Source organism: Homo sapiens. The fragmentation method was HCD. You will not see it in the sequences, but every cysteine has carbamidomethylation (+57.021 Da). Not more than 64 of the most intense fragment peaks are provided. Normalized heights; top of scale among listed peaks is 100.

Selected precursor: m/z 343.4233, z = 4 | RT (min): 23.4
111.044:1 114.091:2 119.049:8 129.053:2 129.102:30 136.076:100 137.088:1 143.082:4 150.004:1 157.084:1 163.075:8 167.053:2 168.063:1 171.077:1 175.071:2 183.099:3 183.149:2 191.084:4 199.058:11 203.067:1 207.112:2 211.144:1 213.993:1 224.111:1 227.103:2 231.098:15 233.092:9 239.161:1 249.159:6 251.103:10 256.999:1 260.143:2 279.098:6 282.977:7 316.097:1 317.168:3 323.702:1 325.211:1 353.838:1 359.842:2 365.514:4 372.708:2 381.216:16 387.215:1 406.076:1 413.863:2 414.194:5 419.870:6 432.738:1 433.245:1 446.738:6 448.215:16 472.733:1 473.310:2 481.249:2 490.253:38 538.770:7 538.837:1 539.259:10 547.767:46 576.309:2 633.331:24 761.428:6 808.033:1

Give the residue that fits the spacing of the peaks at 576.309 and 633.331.
The residue mass of glycine (G) is 57.021, which matches the gap of 57.022.

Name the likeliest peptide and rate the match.
LYDSMKGKGTRD
Est. probability: 0.99

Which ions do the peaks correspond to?
y4 (448.215), y5 (576.309), y6 (633.331), y6 2+ (317.168), y7 (761.428), y7 2+ (381.216), y8 2+ (446.738), y9 2+ (490.253), y10 2+ (547.767), y10 3+ (365.514), y11 3+ (419.870), y7-NH3 2+ (372.708), y9-H2O 2+ (481.249), y10-NH3 2+ (539.259), a2 (249.159), internal DS-CO (175.071), internal DS (203.067), internal YD-CO (251.103), internal MK (260.143), internal YD (279.098), imm(Y) (136.076)

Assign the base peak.
You are looking at imm(Y) at m/z 136.076, which corresponds to the immonium ion of tyrosine.

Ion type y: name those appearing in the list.
y4, y5, y6, y7, y8, y9, y10 and y11.

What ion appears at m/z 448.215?
Ion y4 is the peak at m/z 448.215: the last 4 residues (GTRD), charge 1+.

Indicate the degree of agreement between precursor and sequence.
Compared with the calculated m/z (343.4238), the error amounts to -1.4 ppm.